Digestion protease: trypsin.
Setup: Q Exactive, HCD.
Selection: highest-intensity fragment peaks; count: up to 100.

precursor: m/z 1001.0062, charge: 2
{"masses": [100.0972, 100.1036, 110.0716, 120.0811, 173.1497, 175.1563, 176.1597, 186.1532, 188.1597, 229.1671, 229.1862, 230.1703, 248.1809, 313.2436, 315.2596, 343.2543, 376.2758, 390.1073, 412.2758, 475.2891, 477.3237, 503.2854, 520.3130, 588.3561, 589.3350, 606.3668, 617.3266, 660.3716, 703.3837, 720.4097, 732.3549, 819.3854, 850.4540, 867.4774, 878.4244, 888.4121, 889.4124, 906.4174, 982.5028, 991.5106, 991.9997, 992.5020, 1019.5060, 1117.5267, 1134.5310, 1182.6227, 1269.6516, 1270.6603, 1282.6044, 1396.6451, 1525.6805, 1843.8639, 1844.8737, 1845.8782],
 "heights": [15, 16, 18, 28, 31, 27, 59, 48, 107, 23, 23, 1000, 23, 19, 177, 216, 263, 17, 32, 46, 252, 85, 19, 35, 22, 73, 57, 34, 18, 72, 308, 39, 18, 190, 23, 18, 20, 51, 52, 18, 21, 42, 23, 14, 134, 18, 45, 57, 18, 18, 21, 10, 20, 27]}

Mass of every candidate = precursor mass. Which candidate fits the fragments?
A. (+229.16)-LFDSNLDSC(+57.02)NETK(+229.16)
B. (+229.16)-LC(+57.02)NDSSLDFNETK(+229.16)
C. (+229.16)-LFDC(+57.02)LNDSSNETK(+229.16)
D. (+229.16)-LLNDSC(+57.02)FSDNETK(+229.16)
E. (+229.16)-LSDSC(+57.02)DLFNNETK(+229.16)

Best fit: B
Matches among the b and y ions: 6 for A, 16 for B, 7 for C, 5 for D and 5 for E.

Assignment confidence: 99%
Fragment annotation: y1 (376.2758), y2 (477.3237), y3 (606.3668), y4 (720.4097), y5 (867.4774), y6 (982.5028), y8 (1182.6227), y9 (1269.6516), b1 (343.2543), b2 (503.2854), b3 (617.3266), b4 (732.3549), b5 (819.3854), b6 (906.4174), b7 (1019.5060), b8 (1134.5310), y3-H2O (588.3561), y4-NH3 (703.3837), y5-NH3 (850.4540), b6-H2O (888.4121), a1 (315.2596), a2 (475.2891), a3 (589.3350), a6 (878.4244), a7 (991.5106), p-H2O²⁺ (991.9997), int. C(+57.02)ND (390.1073), immonium F (120.0811), intact tag (230.1703), b6-H2O M+1 (889.4124), p-H2O²⁺ M+1 (992.5020), y9 M+1 (1270.6603)